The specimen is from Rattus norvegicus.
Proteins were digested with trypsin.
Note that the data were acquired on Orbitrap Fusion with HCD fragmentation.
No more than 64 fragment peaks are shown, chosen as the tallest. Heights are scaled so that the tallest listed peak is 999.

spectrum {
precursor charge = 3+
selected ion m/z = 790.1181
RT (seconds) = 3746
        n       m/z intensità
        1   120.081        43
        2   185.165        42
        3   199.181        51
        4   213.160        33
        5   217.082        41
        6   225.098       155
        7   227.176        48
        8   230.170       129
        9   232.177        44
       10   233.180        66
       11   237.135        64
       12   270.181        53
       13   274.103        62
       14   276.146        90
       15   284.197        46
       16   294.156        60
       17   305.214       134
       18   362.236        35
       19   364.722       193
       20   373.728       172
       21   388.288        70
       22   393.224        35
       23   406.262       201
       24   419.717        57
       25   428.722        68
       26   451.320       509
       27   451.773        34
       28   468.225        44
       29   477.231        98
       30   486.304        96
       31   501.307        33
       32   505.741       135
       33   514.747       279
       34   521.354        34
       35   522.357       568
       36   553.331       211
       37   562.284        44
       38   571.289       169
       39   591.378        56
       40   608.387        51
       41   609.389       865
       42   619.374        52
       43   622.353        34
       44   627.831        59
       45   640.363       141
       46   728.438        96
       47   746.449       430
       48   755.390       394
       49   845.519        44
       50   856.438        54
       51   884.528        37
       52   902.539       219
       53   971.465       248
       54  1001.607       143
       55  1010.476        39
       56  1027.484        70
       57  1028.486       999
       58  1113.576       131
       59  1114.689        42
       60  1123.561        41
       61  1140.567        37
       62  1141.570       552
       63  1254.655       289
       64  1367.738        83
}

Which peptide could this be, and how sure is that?
[+304.2071]-TFSDTDGLLIVGVHSAK[+304.2071] - 99%

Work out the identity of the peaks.
y1 (451.320), y2 (522.357), y3 (609.389), y4 (746.449), y4^2 (373.728), y5 (845.519), y6 (902.539), y6^2 (451.773), y7 (1001.607), y7^2 (501.307), y8 (1114.689), b1 (406.262), b2 (553.331), b3 (640.363), b4 (755.390), b5 (856.438), b6 (971.465), b7 (1028.486), b8 (1141.570), b9 (1254.655), b10 (1367.738), y3-H2O (591.378), y4-H2O (728.438), y4-H2O^2 (364.722), y6-H2O (884.528), b3-H2O (622.353), b7-H2O (1010.476), b8-H2O (1123.561), a8 (1113.576), int(IV-CO) (185.165), int(LL-CO) (199.181), int(IV) (213.160), int(DT) (217.082), int(HS) (225.098), int(LL) (227.176), int(VH) (237.135), int(IVG) (270.181), int(TDG) (274.103), int(GLL) (284.197), int(GVH) (294.156), int(VGVH) (393.224), Imm-F (120.081), whole tag (305.214)

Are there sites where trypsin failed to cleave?
It has none.

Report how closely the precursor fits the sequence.
The deviation from the calculated m/z of 790.1171 is +1.3 ppm.